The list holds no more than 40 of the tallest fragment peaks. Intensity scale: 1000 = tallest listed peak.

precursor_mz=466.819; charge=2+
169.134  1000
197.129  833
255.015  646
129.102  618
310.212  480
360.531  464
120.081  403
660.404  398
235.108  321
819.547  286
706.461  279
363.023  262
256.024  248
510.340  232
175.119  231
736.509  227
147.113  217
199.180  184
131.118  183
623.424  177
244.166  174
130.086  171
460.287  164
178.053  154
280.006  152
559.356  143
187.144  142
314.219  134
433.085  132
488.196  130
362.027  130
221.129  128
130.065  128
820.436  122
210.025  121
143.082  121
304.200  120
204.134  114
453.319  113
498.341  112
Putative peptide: KKVIAVFK 60%
Neutral mass: 931.623 Da
Matched peaks: 120.081 F immonium | 129.102 y1-18 | 130.086 y1-17 | 147.113 y1
Probably mixed in: LC(cam)TVATLR/2 at m/z 467.26, with 175.119 y1 | 460.287 y4 | 559.356 y5 | 660.404 y6 | 820.436 y7

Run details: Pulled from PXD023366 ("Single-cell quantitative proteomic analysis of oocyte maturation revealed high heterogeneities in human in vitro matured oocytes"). The sample analysed here came from Homo sapiens. Experimental condition: material: oocyte (single cell); time: germinal vesicle stage; treatment: none (immature). enzyme=trypsin. The fragmentation method was HCD, and the measurements were made on Q Exactive HF.